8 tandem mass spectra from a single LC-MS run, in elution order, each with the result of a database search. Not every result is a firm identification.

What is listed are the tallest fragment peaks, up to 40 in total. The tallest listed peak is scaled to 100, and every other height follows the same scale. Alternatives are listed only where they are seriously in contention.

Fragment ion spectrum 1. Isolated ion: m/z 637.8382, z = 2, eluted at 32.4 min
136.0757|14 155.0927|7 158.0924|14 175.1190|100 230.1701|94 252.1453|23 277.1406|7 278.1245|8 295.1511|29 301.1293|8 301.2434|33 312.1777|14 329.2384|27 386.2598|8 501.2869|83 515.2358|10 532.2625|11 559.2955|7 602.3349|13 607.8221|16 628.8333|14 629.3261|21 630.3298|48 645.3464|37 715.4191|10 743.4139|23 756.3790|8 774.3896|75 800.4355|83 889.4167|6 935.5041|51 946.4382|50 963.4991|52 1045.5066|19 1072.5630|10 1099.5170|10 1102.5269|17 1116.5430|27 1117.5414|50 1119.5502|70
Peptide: [TMT6plex]-VGDELGYHR (prob. 99%)
Formula: C53[13C]4H88N15[15N]O17
Calculated mass: 1273.6618 Da
Order not shown by the fragments: none
Ion assignments:
ion	m/z
Y immonium	136.0757
y1-NH3	158.0924
y1	175.1190
cleaved tag	230.1701
y2-NH3	295.1511
int(YH)	301.1293
a1	301.2434
y2	312.1777
b1	329.2384
b2	386.2598
b3	501.2869
y4-NH3	515.2358
y4	532.2625
a4	602.3349
prec-H2O²⁺	628.8333
prec-NH3²⁺	629.3261
b4	630.3298
y5	645.3464
a5	715.4191
b5	743.4139
y6-H2O	756.3790
y6	774.3896
b6	800.4355
y7	889.4167
a7	935.5041
y8	946.4382
b7	963.4991

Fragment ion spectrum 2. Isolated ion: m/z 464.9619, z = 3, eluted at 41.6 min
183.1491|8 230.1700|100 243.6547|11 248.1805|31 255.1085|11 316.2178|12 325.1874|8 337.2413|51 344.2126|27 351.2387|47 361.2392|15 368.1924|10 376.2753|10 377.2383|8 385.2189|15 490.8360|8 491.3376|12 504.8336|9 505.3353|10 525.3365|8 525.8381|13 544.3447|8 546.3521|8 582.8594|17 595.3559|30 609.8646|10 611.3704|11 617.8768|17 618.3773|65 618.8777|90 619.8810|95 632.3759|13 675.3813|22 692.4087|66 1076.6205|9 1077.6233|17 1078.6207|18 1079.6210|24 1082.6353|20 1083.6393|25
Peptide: unidentified

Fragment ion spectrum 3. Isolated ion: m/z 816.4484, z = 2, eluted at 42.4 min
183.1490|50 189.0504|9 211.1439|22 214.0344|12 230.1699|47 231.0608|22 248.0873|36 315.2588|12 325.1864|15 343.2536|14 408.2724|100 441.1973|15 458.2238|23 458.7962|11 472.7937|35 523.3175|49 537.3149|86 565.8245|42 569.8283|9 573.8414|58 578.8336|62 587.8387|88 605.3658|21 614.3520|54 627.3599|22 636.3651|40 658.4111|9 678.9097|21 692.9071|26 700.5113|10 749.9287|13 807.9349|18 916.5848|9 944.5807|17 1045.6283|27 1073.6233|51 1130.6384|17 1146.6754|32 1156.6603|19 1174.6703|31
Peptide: [TMT6plex]-IK[TMT6plex]DEETPIND (prob. 99%)
Formula: C65[13C]8H120N14[15N]2O25
Calculated mass: 1630.8820 Da
Order not shown by the fragments: D3-E4
Ion assignments:
ion	m/z
int(PI-CO)	183.1490
int(PI)	211.1439
cleaved tag	230.1699
y2-NH3	231.0608
y2	248.0873
a1	315.2588
int(PIN)	325.1864
b1	343.2536
y4-NH3	441.1973
y4	458.2238
b5²⁺	537.3149
b6-H2O²⁺	578.8336
b6²⁺	587.8387
b7-H2O²⁺	627.3599
b7²⁺	636.3651
b8²⁺	692.9071
b2	700.5113
b9²⁺	749.9287
prec-NH3²⁺	807.9349
a4	916.5848
b4	944.5807
a5	1045.6283
b5	1073.6233
a6	1146.6754
b6-H2O	1156.6603
b6	1174.6703

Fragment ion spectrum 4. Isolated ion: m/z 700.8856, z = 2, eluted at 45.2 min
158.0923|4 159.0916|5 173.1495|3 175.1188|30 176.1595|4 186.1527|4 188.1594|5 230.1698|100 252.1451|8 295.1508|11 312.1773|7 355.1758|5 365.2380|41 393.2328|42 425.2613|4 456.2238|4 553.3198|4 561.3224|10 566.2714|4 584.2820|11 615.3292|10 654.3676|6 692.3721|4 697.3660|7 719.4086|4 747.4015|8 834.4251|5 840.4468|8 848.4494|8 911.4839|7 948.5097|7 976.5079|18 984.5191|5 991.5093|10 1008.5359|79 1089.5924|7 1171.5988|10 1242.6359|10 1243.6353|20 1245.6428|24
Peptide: [TMT6plex]-YPAWTQIHR (prob. 99%)
Formula: C63[13C]4H98N17[15N]O15
Calculated mass: 1399.7564 Da
Order not shown by the fragments: none
Ion assignments:
ion	m/z
y1-NH3	158.0923
W immonium	159.0916
y1	175.1188
cleaved tag	230.1698
y2-NH3	295.1508
y2	312.1773
int(PAW)	355.1758
a1	365.2380
b1	393.2328
y3	425.2613
int(PAWT)	456.2238
y4	553.3198
b3	561.3224
int(PAWTQ)	584.2820
y5	654.3676
prec-NH3²⁺	692.3721
int(PAWTQI)	697.3660
a4	719.4086
b4	747.4015
y6	840.4468
b5	848.4494
y7	911.4839
a6	948.5097
b6	976.5079
y8-NH3	991.5093
y8	1008.5359
b7	1089.5924

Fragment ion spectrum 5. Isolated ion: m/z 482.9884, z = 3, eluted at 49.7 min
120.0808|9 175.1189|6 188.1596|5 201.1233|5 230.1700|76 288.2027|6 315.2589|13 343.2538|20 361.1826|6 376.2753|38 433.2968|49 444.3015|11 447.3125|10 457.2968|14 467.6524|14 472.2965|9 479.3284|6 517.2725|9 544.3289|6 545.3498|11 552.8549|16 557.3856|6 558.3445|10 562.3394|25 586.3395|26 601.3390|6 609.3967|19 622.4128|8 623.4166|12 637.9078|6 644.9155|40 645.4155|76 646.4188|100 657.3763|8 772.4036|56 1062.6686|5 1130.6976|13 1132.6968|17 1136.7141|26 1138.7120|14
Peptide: [TMT6plex]-LNSGLK[TMT6plex]K[TMT6plex] (prob. 75%) / none of these (prob. 25%)
Ion assignments:
ion	m/z
cleaved tag	230.1700
a1	315.2589
b1	343.2538
y1	376.2753
b2	457.2968
b3	544.3289
y6²⁺	552.8549

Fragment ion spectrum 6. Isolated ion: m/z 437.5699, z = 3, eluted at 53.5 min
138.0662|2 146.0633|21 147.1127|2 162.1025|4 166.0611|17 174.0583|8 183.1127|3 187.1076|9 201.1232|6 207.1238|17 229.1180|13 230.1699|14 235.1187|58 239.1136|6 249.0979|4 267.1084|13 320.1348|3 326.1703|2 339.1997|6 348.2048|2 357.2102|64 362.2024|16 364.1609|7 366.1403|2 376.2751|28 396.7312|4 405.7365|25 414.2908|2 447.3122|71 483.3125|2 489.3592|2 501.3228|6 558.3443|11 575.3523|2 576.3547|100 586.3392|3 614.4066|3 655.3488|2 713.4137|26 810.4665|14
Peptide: [Acetyl]-MLDVPHEAK[TMT6plex] (prob. 99%)
Formula: C55[13C]4H96N13[15N]O17S
Calculated mass: 1309.6903 Da
Order not shown by the fragments: L2-V4
Ion assignments:
ion	m/z
a1	146.0633
b1	174.0583
int(LD-CO)	201.1232
int(PH-CO)	207.1238
int(LD)	229.1180
cleaved tag	230.1699
int(PH)	235.1187
int(HE-CO)	239.1136
int(HE-H2O)	249.0979
int(HE)	267.1084
y4-H2O²⁺	348.2048
y4²⁺	357.2102
int(PHE)	364.1609
y1	376.2751
y5-H2O²⁺	396.7312
y5²⁺	405.7365
y2	447.3122
y3-H2O	558.3443
y3	576.3547
y4	713.4137
y5	810.4665

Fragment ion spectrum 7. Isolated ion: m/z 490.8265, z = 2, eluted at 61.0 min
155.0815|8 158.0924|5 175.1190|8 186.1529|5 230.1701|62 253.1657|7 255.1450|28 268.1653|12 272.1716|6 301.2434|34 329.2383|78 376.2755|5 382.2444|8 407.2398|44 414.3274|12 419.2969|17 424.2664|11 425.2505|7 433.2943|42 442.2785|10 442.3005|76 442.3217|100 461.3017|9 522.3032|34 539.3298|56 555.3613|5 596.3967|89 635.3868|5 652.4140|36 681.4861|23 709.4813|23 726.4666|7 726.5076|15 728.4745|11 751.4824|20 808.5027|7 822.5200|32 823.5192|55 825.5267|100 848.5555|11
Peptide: [TMT6plex]-VAVPIPR (prob. 40%) / none of these (prob. 60%)
Ion assignments:
ion	m/z
y1-NH3	158.0924
y1	175.1190
cleaved tag	230.1701
y2-NH3	255.1450
int(AVP)	268.1653
y2	272.1716
a1	301.2434
b1	329.2383
b4	596.3967
y6-NH3	635.3868
y6	652.4140
a5	681.4861
b5	709.4813

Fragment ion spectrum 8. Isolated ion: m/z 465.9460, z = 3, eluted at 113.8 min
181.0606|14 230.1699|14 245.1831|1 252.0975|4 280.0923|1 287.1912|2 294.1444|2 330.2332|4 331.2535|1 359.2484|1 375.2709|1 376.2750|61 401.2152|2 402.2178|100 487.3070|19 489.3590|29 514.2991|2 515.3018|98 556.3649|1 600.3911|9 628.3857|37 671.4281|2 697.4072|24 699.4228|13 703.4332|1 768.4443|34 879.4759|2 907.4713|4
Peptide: [TMT6plex]-GDLFSTGLK[TMT6plex] (prob. 70%) / none of these (prob. 30%)
Ion assignments:
ion	m/z
cleaved tag	230.1699
y2²⁺	245.1831
b1	287.1912
y1-NH3	359.2484
y1	376.2750
b2	402.2178
a3	487.3070
y2	489.3590
b3	515.3018
a7	879.4759
b7	907.4713

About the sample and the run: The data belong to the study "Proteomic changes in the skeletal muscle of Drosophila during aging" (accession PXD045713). Taxonomy: Drosophila melanogaster. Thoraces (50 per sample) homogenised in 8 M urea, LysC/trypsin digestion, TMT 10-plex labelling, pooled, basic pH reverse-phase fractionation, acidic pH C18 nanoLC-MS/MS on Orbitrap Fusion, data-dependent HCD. Conditions of this sample: run type: fraction series; strain: w1118; material: thorax (skeletal muscle), male; mixed conditions: age 1 week and 8 weeks; fraction: 6. Digestion enzyme: trypsin. These are HCD spectra acquired on Orbitrap Fusion.